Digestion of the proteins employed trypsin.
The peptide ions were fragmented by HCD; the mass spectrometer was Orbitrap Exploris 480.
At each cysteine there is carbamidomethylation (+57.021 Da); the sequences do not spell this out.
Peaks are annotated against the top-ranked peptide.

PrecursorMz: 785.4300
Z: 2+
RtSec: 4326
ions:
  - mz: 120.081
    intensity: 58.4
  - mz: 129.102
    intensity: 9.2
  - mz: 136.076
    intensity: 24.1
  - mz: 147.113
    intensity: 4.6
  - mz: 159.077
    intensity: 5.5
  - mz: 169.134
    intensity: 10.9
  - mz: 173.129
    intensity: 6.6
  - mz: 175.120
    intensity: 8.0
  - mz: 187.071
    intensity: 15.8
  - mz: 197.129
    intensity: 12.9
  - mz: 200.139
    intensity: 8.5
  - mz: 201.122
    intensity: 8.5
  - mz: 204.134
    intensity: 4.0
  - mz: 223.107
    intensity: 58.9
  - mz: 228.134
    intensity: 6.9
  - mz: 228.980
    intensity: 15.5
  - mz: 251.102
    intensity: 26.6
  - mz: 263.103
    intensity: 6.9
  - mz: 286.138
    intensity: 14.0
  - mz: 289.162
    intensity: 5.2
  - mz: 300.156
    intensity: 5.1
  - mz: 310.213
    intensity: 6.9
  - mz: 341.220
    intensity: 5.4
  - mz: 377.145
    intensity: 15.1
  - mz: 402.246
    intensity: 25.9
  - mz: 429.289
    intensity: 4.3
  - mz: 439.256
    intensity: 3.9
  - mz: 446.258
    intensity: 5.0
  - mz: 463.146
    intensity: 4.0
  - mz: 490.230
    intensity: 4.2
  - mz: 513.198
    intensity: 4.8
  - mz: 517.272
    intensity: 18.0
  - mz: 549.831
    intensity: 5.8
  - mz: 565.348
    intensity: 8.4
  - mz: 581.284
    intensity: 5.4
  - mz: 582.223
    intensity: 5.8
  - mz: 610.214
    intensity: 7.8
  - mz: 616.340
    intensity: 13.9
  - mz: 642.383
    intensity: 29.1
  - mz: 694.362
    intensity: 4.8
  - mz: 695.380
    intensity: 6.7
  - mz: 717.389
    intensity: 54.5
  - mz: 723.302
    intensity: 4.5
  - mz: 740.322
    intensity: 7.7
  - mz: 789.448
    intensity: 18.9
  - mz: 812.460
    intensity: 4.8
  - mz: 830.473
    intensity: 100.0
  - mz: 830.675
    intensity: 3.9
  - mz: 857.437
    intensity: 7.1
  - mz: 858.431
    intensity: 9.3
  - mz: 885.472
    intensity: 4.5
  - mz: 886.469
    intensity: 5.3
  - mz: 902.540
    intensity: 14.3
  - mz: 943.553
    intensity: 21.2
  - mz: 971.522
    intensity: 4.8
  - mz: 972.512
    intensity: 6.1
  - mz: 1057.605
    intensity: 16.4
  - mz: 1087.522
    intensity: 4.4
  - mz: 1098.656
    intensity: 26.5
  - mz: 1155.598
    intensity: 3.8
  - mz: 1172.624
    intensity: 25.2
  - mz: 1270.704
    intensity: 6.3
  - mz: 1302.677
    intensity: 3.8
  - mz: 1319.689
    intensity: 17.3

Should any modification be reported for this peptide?
The answer is no.

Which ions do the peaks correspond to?
147.113  y1+ +K
204.134  y2+ +G
446.258  y4+ +LE
642.383  y6+ +PV
789.448  y7+ +F
902.540  y8+ +L
1098.656  y10+ +PV
549.831  y10++
187.071  b2+ +GE
286.138  b3+ +V
129.102  y1-H2O+
159.077  a2+
300.156  internal-LEG
310.213  internal-PVL
439.256  internal-EPVL
120.081  imm. F

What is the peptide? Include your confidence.
- GEVGEPVLFPVLEGK (0.99)

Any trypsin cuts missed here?
No, none.